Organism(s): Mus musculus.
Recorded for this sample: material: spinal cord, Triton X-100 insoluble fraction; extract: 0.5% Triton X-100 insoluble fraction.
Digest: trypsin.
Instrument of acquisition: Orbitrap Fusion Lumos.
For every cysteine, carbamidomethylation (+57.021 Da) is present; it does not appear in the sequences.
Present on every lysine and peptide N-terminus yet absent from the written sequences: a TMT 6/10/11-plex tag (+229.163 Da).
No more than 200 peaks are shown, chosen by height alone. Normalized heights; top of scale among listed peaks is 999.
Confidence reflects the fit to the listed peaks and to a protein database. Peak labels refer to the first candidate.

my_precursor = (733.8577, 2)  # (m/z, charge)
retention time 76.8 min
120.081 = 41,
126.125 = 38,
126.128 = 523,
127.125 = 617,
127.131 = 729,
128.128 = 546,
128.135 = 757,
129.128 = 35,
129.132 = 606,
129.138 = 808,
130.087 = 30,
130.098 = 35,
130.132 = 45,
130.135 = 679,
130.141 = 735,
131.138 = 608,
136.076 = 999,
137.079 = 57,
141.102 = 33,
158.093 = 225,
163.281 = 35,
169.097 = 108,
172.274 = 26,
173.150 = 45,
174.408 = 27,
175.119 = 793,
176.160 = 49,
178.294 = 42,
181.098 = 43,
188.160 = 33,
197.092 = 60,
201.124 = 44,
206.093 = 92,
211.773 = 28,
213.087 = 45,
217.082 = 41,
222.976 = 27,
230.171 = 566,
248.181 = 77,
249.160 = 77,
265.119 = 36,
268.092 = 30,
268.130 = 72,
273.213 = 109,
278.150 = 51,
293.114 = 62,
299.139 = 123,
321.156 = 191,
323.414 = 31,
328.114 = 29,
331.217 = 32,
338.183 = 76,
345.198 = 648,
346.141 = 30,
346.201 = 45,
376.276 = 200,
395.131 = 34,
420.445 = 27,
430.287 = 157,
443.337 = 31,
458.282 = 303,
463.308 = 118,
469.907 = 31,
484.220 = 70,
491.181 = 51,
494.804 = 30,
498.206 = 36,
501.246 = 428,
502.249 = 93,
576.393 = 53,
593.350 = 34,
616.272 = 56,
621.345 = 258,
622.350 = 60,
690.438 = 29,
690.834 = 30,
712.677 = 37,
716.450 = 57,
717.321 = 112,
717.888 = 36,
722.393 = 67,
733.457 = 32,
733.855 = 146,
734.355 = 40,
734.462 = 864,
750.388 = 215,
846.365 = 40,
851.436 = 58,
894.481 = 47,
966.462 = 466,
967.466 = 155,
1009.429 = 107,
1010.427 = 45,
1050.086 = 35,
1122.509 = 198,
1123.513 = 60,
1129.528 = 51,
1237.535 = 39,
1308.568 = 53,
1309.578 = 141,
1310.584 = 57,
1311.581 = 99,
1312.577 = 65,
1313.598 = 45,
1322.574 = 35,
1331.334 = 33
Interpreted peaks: reporter (126.125) | reporter (126.128) | reporter (127.125) | reporter (127.131) | reporter (128.128) | reporter (128.135) | reporter (129.128) | reporter (129.132) | reporter (129.138) | reporter (130.132) | reporter (130.135) | reporter (130.141) | reporter (131.138) | Imm-Y (136.076) | Imm-Y isotope (137.079) | y1-NH3+ (158.093) | y1+ (175.119) | int. TD (217.082) | whole tag (230.171) | int. YE-CO (265.119) | int. YE (293.114) | y2-NH3+ (321.156) | y2+ (338.183) | b1+ (345.198) | b1+ isotope (346.201) | a2+ (430.287) | b2+ (458.282) | y3-NH3+ (484.220) | y3+ (501.246) | y3+ isotope (502.249) | a3+ (593.350) | y4+ (616.272) | b3+ (621.345) | b3+ isotope (622.350) | y5+ (717.321) | a4+ (722.393) | p++ (733.855) | p++ isotope (734.355) | b4+ (750.388) | y6+ (846.365) | b5+ (851.436) | b6+ (966.462) | b6+ isotope (967.466) | y7+ (1009.429) | y7+ isotope (1010.427) | y8+ (1122.509) | y8+ isotope (1123.513) | b7+ (1129.528)
Best hit: DIYETDYYR
How sure: very strong
Elemental formula: C64[13C]4H96N13[15N]O22
Explained intensity: 78%
Bonds covered: 8 of 8
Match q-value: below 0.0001
Precursor neutral mass: 1465.701 Da
Order not fixed by the main ion series: none